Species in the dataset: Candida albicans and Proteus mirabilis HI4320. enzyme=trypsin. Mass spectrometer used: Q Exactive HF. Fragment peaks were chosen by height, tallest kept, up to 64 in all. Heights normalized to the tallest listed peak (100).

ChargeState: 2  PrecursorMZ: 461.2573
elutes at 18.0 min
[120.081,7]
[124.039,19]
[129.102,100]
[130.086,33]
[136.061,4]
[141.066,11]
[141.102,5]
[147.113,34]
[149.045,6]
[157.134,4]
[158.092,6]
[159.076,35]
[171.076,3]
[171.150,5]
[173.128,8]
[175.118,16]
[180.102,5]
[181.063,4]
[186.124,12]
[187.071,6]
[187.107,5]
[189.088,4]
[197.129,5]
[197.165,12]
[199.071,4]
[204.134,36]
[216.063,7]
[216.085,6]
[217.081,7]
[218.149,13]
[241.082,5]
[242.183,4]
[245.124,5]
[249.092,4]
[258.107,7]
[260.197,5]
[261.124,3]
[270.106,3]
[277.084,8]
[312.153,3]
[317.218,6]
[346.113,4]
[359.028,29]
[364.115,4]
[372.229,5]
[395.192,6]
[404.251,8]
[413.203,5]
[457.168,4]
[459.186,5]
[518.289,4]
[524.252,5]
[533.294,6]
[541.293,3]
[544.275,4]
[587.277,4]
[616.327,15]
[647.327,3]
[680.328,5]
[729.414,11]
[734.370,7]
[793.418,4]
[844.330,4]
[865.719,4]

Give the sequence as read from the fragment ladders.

Given a precursor m/z of 461.2573 and a charge of 2+, the neutral mass equals 920.500 Da.

y ladder, read from the C-terminal end, beginning with water plus a proton (19.018):
y1 147.113: +128.095 = K
y2 204.134: +57.021 = G
y3 317.218: +113.084 = L/I
y4 404.251: +87.033 = S
y5 533.294: +129.043 = E
y6 680.328: +147.034 = M(+15.99)
y7 793.418: +113.090 = L/I
Final y -> MH+: 128.09 = K

Spectrum assigned to KLM[Oxidation]ESIGK (calc. 920.500 Da). Telling L from I takes more than these masses.

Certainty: near certain
Ion assignments: 147.113: y(1); 204.134: y(2); 317.218: y(3); 404.251: y(4); 533.294: y(5); 680.328: y(6); 793.418: y(7); 242.183: b(2); 129.102: y(1)-H2O; 130.086: y(1)-NH3; 186.124: y(2)-H2O; 187.107: y(2)-NH3; 616.327: y(6)-CH4SO; 729.414: y(7)-CH4SO; 364.115: internal M[Oxidation]ES